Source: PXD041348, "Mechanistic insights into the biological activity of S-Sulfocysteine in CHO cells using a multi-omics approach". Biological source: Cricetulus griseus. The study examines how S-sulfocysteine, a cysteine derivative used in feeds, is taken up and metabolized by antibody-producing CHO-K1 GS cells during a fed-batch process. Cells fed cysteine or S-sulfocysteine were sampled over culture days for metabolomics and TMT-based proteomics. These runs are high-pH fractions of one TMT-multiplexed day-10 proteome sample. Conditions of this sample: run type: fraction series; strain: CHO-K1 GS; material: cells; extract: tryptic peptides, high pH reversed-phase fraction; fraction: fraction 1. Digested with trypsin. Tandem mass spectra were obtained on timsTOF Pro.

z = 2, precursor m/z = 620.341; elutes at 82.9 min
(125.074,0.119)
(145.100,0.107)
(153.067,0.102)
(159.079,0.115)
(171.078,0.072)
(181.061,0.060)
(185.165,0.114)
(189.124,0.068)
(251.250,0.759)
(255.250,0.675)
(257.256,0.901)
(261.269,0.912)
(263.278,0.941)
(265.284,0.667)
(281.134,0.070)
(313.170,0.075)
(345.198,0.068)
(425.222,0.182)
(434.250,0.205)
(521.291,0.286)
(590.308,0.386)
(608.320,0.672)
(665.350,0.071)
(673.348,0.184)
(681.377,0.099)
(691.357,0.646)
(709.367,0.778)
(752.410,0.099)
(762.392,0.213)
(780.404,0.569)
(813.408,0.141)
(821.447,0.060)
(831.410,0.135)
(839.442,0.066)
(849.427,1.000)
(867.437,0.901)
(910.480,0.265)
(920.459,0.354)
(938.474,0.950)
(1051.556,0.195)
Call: (tmtpro)-ESSTASALVA
Confidence in the match: high
Close rivals: none found
Mods: a TMTpro tag on the N-terminus
Molecular formula: C46[13C]7H91N11[15N]2O20
Monoisotopic mass: 1238.6679 Da
Share of listed intensity explained: 53%
Backbone bonds with an ion: 7 of 9
Measured neutral mass: 1238.667 Da
Peptide ends: one end was not made by the enzyme
Order taken from the database: E1-S2, V9-A10
Ions assigned: 189.124 y(2)+, 521.291 b(2)+, 590.308 b(3)-H2O+, 608.320 b(3)+, 681.377 a(4)+, 691.357 b(4)-H2O+, 709.367 b(4)+, 752.410 a(5)+, 762.392 b(5)-H2O+, 780.404 b(5)+, 839.442 a(6)+, 849.427 b(6)-H2O+, 867.437 b(6)+, 910.480 a(7)+, 920.459 b(7)-H2O+, 938.474 b(7)+, 1051.556 b(8)+